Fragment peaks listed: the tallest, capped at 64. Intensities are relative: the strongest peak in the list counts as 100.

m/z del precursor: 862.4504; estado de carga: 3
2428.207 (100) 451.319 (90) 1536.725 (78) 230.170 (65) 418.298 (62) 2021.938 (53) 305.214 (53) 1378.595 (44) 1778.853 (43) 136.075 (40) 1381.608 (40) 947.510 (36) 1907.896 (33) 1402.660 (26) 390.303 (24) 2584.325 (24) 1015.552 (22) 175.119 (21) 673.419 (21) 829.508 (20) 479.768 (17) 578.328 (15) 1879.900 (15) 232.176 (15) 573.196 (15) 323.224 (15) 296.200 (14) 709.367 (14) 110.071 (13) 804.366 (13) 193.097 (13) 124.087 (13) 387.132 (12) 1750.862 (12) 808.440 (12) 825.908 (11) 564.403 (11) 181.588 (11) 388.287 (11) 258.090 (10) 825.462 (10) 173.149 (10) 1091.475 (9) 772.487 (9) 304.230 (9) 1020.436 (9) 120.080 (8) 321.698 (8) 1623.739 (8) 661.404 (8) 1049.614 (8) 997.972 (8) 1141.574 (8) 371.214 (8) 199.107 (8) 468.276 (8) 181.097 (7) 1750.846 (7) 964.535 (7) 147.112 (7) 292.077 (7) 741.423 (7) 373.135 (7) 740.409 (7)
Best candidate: (tmtpro)-LC(cam)MVRPC(cam)EADLEENIK(tmtpro), probability 99%
Formula: C97[13C]14H187N25[15N]4O34S3; Calculated mass: 2584.3308 Da; Mass error: -0.6 ppm; Bonds covered: 10 of 15; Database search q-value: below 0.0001; Neutral mass: 2584.329 Da; Stretches of unproven order: P6-D10, L11-E12
Labelled peaks:
2428.207 (100)[?] 451.319 (90)[y(1)] 1536.725 (78)[b(10)] 230.170 (65)[?] 418.298 (62)[b(1)] 2021.938 (53)[b(14)] 305.214 (53)[intact tag] 1378.595 (44)[?] 1778.853 (43)[b(12)] 136.075 (40)[?] 1381.608 (40)[?] 947.510 (36)[b(5)-NH3] 1907.896 (33)[b(13)] 1402.660 (26)[?] 390.303 (24)[a(1)] 2584.325 (24)[?] 1015.552 (22)[?] 175.119 (21)[?] 673.419 (21)[?] 829.508 (20)[?] 479.768 (17)[?] 578.328 (15)[b(2)] 1879.900 (15)[a(13)] 232.176 (15)[?] 573.196 (15)[int. PC(cam)EAD] 323.224 (15)[?] 296.200 (14)[?] 709.367 (14)[b(3)] 110.071 (13)[?] 804.366 (13)[?] 193.097 (13)[?] 124.087 (13)[?] 387.132 (12)[int. PC(cam)E] 1750.862 (12)[a(12)] 808.440 (12)[b(4)] 825.908 (11)[?] 564.403 (11)[y(2)] 181.588 (11)[?] 388.287 (11)[?] 258.090 (10)[?] 825.462 (10)[?] 173.149 (10)[?] 1091.475 (9)[?] 772.487 (9)[?] 304.230 (9)[?] 1020.436 (9)[?] 120.080 (8)[?] 321.698 (8)[?] 1623.739 (8)[?] 661.404 (8)[?] 1049.614 (8)[y(6)] 997.972 (8)[?] 1141.574 (8)[?] 371.214 (8)[?] 199.107 (8)[?] 468.276 (8)[?] 181.097 (7)[?] 1750.846 (7)[?] 964.535 (7)[b(5)] 147.112 (7)[?] 292.077 (7)[?] 741.423 (7)[?] 373.135 (7)[int. EEN] 740.409 (7)[?]

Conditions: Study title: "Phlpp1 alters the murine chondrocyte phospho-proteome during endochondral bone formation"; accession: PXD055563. Taxonomy: Mus musculus. Sample conditions: material: chondrocytes; extract: total protein (unenriched); fraction: 05. Proteolysis was carried out with trypsin. The instrument was Orbitrap Fusion Lumos.